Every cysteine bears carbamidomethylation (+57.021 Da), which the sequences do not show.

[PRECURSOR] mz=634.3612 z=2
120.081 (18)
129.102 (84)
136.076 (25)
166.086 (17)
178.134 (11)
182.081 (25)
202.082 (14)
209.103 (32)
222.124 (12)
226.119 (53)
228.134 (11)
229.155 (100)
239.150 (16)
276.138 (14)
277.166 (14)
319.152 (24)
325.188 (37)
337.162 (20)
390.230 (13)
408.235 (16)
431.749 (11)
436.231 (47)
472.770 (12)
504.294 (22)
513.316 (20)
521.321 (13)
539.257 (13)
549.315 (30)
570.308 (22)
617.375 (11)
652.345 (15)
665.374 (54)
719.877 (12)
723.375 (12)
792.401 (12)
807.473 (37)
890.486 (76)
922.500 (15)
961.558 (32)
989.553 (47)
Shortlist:
#1 KQISAHPQVIF, probability 0.99
Modified residues: none
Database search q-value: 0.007
Organism: Caenorhabditis elegans
Neutral mass: 1266.708 Da
Order taken from the database: Q2-H6, P7-Q8
Fragment ions:
120.081 (18) = immonium F
129.102 (84) = ?
136.076 (25) = ?
166.086 (17) = y1
178.134 (11) = ?
182.081 (25) = ?
202.082 (14) = ?
209.103 (32) = ?
222.124 (12) = ?
226.119 (53) = ?
228.134 (11) = ?
229.155 (100) = ?
239.150 (16) = b2-H2O
276.138 (14) = ?
277.166 (14) = ?
319.152 (24) = ?
325.188 (37) = PQV internal
337.162 (20) = ?
390.230 (13) = ?
408.235 (16) = ?
431.749 (11) = ?
436.231 (47) = ?
472.770 (12) = ?
504.294 (22) = ?
513.316 (20) = ?
521.321 (13) = ?
539.257 (13) = ?
549.315 (30) = ?
570.308 (22) = y10 2+
617.375 (11) = ?
652.345 (15) = ?
665.374 (54) = b6
719.877 (12) = ?
723.375 (12) = ?
792.401 (12) = ?
807.473 (37) = ?
890.486 (76) = b8
922.500 (15) = ?
961.558 (32) = a9
989.553 (47) = b9

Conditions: Species: Caenorhabditis elegans. Conditions of this sample: strain: syp-4::ha(ie29); gfp::cosa-1(meIs8); genotype: HA-tagged SYP-4, GFP-tagged COSA-1; material: meiotic nuclei from germline; time: young adult (48 hours after L1); medium: peptone-enriched nematode growth medium with E. coli OP50; treatment: bait: anti-HA antibody (SYP-4::HA); extract: anti-HA immunoprecipitation, in-gel digestion. The proteins underwent chymotrypsin digestion.